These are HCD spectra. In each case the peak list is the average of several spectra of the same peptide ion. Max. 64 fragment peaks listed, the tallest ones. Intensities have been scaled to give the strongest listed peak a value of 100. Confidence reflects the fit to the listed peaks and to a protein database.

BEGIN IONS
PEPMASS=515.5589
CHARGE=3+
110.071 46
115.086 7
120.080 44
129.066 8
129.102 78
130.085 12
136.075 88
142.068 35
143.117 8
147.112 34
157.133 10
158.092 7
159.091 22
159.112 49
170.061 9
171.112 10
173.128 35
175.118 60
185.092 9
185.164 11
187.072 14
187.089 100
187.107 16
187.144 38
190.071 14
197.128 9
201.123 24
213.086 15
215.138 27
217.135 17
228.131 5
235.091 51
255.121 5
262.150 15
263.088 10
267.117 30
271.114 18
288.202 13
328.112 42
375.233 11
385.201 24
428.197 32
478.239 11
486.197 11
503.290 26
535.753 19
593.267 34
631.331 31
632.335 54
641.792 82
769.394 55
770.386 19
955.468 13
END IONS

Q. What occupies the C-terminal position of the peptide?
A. R, arginine.

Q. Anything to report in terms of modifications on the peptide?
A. No modification to report.

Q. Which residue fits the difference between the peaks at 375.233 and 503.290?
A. Peak-to-peak difference 128.057; matches glutamine (Q), residue mass 128.059.

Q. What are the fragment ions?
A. [(110.071, "imm H"), (158.092, "y1-NH3"), (159.091, "imm W"), (175.118, "y1"), (235.091, "a2"), (262.150, "y2"), (263.088, "b2"), (328.112, "int(PDD)"), (375.233, "y3"), (385.201, "y6 2+"), (428.197, "y10 3+"), (478.239, "y7 2+"), (503.290, "y4"), (535.753, "y8 2+"), (593.267, "y9 2+"), (632.335, "y5"), (641.792, "y10 2+"), (769.394, "y6"), (770.386, "y6 iso1"), (955.468, "y7")]

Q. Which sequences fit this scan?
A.
  MMPDDWHEQLSR: 99%